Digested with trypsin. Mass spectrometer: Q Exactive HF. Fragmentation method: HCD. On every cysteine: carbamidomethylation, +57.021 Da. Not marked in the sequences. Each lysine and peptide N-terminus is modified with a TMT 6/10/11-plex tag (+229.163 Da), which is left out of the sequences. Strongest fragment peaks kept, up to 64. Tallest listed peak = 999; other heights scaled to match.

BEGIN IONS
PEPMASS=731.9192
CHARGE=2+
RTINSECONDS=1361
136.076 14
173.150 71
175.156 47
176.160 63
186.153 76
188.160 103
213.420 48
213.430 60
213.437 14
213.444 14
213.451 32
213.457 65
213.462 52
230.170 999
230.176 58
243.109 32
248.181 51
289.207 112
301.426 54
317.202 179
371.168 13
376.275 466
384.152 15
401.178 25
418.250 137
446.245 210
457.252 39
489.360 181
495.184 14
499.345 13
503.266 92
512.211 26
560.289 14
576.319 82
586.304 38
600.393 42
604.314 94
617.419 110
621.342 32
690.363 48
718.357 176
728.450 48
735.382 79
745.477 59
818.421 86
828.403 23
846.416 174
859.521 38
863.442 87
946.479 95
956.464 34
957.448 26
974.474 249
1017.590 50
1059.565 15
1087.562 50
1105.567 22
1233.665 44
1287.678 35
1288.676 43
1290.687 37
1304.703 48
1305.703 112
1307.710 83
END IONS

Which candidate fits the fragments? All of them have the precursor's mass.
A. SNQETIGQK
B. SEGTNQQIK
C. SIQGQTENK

Candidate B: SEGTNQQIK. Series b and y, matched ions: 3 for A, 14 for B and 3 for C.

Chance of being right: 99%
Peaks accounted for:
m/z 376.275: y1+
m/z 489.360: y2+
m/z 617.419: y3+
m/z 745.477: y4+
m/z 859.521: y5+
m/z 1017.590: y7+
m/z 317.202: b1+
m/z 446.245: b2+
m/z 503.266: b3+
m/z 604.314: b4+
m/z 718.357: b5+
m/z 846.416: b6+
m/z 974.474: b7+
m/z 1087.562: b8+
m/z 600.393: y3-NH3+
m/z 728.450: y4-NH3+
m/z 586.304: b4-H2O+
m/z 828.403: b6-H2O+
m/z 956.464: b7-H2O+
m/z 957.448: b7-NH3+
m/z 289.207: a1+
m/z 418.250: a2+
m/z 576.319: a4+
m/z 690.363: a5+
m/z 818.421: a6+
m/z 946.479: a7+
m/z 1059.565: a8+
m/z 243.109: internal NQ
m/z 371.168: internal NQQ
m/z 401.178: internal GTNQ
m/z 230.170: cleaved tag